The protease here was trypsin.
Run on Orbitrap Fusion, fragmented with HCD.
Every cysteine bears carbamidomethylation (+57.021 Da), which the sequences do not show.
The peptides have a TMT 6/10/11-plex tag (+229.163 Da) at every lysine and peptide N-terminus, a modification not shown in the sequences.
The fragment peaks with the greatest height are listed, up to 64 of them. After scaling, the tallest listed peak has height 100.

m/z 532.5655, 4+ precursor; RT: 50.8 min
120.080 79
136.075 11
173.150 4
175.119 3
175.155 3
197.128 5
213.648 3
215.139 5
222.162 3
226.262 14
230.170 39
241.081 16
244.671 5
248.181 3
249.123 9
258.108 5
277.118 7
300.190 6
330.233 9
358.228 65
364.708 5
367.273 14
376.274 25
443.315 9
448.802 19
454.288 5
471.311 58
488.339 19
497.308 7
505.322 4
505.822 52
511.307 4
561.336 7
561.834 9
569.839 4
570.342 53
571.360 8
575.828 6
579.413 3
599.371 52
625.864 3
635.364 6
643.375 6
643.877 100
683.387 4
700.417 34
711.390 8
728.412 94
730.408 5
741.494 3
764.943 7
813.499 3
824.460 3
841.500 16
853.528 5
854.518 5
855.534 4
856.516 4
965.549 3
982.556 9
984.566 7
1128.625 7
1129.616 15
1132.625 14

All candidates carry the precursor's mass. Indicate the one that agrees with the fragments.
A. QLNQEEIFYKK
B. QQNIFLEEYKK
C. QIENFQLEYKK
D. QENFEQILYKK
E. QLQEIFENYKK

E

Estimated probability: 99%
Peak identities: 120.080 Imm-F, 136.075 Imm-Y, 230.170 tag ion, 249.123 int(FE-CO), 258.108 int(QE), 277.118 int(FE), 330.233 a1, 358.228 b1, 367.273 y2 2+, 376.274 y1, 443.315 a2, 448.802 y3 2+, 454.288 b2-NH3, 471.311 b2, 497.308 y4-NH3 2+, 505.822 y4 2+, 561.336 y5-H2O 2+, 561.834 y5-NH3 2+, 570.342 y5 2+, 599.371 b3, 635.364 y6-NH3 2+, 643.877 y6 2+, 700.417 y7 2+, 711.390 b4-NH3, 728.412 b4, 764.943 y8 2+, 813.499 a5, 841.500 b5